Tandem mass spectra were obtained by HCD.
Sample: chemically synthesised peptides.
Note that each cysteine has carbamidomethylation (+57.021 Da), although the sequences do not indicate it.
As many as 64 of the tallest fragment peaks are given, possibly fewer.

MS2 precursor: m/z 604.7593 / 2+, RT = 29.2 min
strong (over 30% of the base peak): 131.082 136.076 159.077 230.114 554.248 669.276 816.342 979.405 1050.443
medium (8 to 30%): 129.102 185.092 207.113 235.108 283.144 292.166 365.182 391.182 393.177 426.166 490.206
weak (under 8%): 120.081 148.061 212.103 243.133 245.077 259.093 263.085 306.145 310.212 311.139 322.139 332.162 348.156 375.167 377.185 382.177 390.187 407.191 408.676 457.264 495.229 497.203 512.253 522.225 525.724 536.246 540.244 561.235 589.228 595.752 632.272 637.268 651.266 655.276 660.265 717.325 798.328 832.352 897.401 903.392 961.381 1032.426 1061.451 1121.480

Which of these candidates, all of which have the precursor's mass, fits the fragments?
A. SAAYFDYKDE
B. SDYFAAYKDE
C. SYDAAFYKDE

Pick A, SAAYFDYKDE.

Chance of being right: 0.99
Peak assignments: y6 at 816.34, b3 at 230.11, b2 at 159.08, y5 at 669.28, y7 at 979.41, a2 at 131.08, y8 at 1050.44, y4 at 554.25, immonium Y at 136.08, int. AY-CO at 207.11, y3 at 391.18, a4 at 365.18, int. AY at 235.11, b4 at 393.18, int. YK at 292.17, int. YFD at 426.17, int. YF-CO at 283.14, y7++ at 490.21, y2 at 263.09, int. YF at 311.14, int. DYK at 407.19, y1 at 148.06, y6++ at 408.68, precursor-H2O++ at 595.75, y6-H2O at 798.33, y8++ at 525.72, immonium F at 120.08, b4-H2O at 375.17, int. YFDY at 589.23, a5 at 512.25, int. AYFD at 497.20, b9 at 1061.45, b5 at 540.24, b6 at 655.28, y5-H2O at 651.27, int. AAY at 306.15, y8-H2O at 1032.43, int. AYF at 382.18, b6-H2O at 637.27, y9 at 1121.48, b3-H2O at 212.10, y2-H2O at 245.08